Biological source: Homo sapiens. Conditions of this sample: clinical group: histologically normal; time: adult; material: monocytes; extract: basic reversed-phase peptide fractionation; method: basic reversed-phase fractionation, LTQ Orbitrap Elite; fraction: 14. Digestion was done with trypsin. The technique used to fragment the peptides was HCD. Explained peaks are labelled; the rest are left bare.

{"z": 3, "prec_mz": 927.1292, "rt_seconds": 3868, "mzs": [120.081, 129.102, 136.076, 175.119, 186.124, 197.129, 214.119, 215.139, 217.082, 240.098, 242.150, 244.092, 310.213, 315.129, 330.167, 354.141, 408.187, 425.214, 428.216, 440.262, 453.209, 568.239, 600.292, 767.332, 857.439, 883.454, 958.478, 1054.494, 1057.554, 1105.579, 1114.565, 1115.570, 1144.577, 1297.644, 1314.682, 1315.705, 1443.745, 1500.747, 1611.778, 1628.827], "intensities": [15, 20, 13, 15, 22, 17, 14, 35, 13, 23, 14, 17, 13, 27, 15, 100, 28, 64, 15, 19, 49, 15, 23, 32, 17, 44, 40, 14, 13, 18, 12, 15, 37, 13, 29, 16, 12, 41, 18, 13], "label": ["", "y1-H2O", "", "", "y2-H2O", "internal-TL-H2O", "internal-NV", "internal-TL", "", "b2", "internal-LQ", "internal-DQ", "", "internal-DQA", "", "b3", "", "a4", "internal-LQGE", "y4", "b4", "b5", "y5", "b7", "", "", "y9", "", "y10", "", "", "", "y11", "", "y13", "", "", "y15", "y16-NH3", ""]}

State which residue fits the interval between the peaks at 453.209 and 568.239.
The peaks are 115.030 apart, matching aspartate (D) with residue mass 115.027.

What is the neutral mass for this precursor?
The expression (m/z − 1.00728) × 3 evaluates to 2778.366 Da.

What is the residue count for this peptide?
The peptide is 27 residues long.

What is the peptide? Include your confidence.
{"[Gln->pyro-Glu]-QQNVDQAVATLQGEGLSVTGTVC[Carbamidomethyl]HVGK": 0.99}